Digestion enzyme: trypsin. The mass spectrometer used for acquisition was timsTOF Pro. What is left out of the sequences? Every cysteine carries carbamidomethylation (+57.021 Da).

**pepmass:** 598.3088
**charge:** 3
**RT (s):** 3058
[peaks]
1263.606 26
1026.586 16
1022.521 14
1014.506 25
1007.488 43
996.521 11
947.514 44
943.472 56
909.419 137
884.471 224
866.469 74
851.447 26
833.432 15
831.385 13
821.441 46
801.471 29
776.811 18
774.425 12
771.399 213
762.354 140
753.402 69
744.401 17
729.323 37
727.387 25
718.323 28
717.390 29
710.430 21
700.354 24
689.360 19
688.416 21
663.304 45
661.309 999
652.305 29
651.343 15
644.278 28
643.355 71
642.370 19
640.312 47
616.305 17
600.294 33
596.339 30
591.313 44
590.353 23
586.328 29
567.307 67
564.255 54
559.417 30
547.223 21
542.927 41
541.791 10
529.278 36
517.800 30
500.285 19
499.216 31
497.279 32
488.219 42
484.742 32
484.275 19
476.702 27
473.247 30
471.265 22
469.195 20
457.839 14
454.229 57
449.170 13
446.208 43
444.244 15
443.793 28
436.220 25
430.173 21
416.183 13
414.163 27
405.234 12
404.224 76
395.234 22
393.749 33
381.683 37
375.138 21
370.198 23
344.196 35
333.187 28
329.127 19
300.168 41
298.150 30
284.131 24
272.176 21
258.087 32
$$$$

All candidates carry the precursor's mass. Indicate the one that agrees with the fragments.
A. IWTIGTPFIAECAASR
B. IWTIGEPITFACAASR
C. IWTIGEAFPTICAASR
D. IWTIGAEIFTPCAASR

Final answer: D, IWTIGAEIFTPCAASR.

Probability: 99%
Matched peaks:
333.187: y3
404.224: y4
564.255: y5
661.309: y6
762.354: y7
381.683: y7²⁺
909.419: y8
1022.521: y9
640.312: y12²⁺
300.168: b2
642.370: b6
771.399: b7
884.471: b8
547.223: y5-NH3
644.278: y6-NH3
446.208: y8-H2O²⁺
753.402: b7-H2O
866.469: b8-H2O
272.176: a2
329.127: internal PCA
430.173: internal TPCA